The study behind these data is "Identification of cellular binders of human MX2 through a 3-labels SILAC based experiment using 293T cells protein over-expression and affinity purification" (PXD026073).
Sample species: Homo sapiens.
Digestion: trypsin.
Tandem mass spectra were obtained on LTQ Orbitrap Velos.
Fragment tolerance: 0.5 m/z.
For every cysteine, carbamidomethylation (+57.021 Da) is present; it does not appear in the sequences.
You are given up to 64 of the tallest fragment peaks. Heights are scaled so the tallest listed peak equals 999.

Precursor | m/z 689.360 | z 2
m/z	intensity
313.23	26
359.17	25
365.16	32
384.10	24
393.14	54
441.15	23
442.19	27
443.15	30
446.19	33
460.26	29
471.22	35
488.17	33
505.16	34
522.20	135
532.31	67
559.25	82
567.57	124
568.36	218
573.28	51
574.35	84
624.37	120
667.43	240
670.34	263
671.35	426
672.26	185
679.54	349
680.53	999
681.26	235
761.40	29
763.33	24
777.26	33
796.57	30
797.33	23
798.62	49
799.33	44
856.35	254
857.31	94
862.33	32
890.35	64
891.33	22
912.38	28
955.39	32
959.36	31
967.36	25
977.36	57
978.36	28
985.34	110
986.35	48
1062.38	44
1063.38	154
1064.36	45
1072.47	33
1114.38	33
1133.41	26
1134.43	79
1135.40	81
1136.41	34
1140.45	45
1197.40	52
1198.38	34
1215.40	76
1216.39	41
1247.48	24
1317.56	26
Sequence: R[Label:13C(6)]TEEGPTLSYGR[Label:13C(6)]
Certainty: very high
Mods: a heavy SILAC label on R1 and a heavy SILAC label on R12
Molecular formula: C45[13C]12H92N18O21
Calculated mass: 1376.7087 Da
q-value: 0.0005
From protein: Matrin-3 (MATR3, P43243)
Location: 149-160
Residues the ladder does not order: P6-T7, G11-R12
Peak annotations:
313.23	26	unassigned
359.17	25	unassigned
365.16	32	a(3)
384.10	24	y(3)-NH3
393.14	54	b(3)
441.15	23	unassigned
442.19	27	unassigned
443.15	30	unassigned
446.19	33	unassigned
460.26	29	unassigned
471.22	35	y(4)-NH3
488.17	33	y(4)
505.16	34	b(4)-NH3
522.20	135	b(4)
532.31	67	unassigned
559.25	82	unassigned
567.57	124	unassigned
568.36	218	unassigned
573.28	51	unassigned
574.35	84	unassigned
624.37	120	unassigned
667.43	240	unassigned
670.34	263	unassigned
671.35	426	unassigned
672.26	185	unassigned
679.54	349	unassigned
680.53	999	prec-H2O++
681.26	235	prec-NH3++
761.40	29	unassigned
763.33	24	unassigned
777.26	33	b(7)
796.57	30	unassigned
797.33	23	unassigned
798.62	49	unassigned
799.33	44	y(7)
856.35	254	y(8)
857.31	94	y(8) M+1
862.33	32	a(8)
890.35	64	b(8)
891.33	22	b(8) M+1
912.38	28	unassigned
955.39	32	unassigned
959.36	31	b(9)-H2O
967.36	25	y(9)-H2O
977.36	57	b(9)
978.36	28	b(9) M+1
985.34	110	y(9)
986.35	48	y(9) M+1
1062.38	44	unassigned
1063.38	154	unassigned
1064.36	45	unassigned
1072.47	33	unassigned
1114.38	33	y(10)
1133.41	26	unassigned
1134.43	79	unassigned
1135.40	81	unassigned
1136.41	34	unassigned
1140.45	45	b(10)
1197.40	52	unassigned
1198.38	34	unassigned
1215.40	76	y(11)
1216.39	41	y(11) M+1
1247.48	24	unassigned
1317.56	26	unassigned